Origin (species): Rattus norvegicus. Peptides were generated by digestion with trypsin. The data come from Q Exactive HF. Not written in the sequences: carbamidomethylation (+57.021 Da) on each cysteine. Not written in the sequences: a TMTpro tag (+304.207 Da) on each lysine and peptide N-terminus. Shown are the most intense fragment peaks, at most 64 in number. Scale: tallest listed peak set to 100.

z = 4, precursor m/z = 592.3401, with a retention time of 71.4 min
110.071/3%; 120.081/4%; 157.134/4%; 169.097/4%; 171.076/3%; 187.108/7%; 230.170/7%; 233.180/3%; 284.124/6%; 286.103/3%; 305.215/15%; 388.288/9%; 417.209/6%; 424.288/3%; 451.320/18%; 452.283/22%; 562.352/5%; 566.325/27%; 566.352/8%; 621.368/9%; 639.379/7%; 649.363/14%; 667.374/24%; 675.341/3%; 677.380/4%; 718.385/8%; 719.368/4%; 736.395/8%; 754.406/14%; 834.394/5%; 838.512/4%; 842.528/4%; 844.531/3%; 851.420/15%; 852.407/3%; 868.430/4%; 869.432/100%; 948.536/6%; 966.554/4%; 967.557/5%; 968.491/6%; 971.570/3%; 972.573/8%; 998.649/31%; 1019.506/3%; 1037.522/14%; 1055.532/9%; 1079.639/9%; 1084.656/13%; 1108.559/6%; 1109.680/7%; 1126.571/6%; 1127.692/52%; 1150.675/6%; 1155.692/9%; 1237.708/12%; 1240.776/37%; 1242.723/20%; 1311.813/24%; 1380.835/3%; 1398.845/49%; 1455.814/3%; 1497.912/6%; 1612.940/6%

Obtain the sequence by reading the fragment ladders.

The uncharged mass of the precursor at m/z 592.3401 (4+) is 2365.331 Da.

y series from the C-terminal end, starting value H2O + H+ (19.018):
y1 451.320: +432.302 = K(+304.21)
y2 566.352: +115.032 = D
y3 998.649: +432.297 = K(+304.21)
y4 1127.692: +129.043 = E
y5 1240.776: +113.084 = L/I
y6 1311.813: +71.037 = A
y7 1398.845: +87.032 = S
y8 1497.912: +99.067 = V
y9 1612.940: +115.028 = D
Delta mass, final y ion to intact peptide (MH+): 753.40 = unidentified residues

b series, N-terminal residue first, counted from a proton (1.007):
b1 452.283: +451.276 = F with the terminal +304.21
b2 566.325: +114.042 = N
b3 667.374: +101.049 = T
b4 754.406: +87.032 = S
b5 869.432: +115.026 = D
b7 1055.532: +186.100 = a gap (could be S + V, in either order)
b8 1126.571: +71.039 = A

Calculated mass 2365.331 Da; matched peptide FNTSDVSAIEKDK. The steps do not tell L from I, so the letters chosen there are not shown by the ladders.

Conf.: 99%
Explained peaks: 869.432 = b5, 1127.692 = y4, 1398.845 = y7, 1240.776 = y5, 998.649 = y3, 566.325 = b2, 667.374 = b3, 1311.813 = y6, 452.283 = b1, 451.320 = y1, 851.420 = b5-H2O, 305.215 = whole tag, 754.406 = b4, 649.363 = b3-H2O, 1037.522 = b7-H2O, 1055.532 = b7, 566.352 = y2, 736.395 = b4-H2O, 639.379 = a3, 187.108 = int VS, 1109.680 = y4-H2O, 1126.571 = b8, 1612.940 = y9, 1497.912 = y8, 1108.559 = b8-H2O, 562.352 = int EK, 677.380 = int EKD, 120.081 = Imm-F, 169.097 = int VS-H2O, 1380.835 = y7-H2O, 424.288 = a1, 852.407 = b5-NH3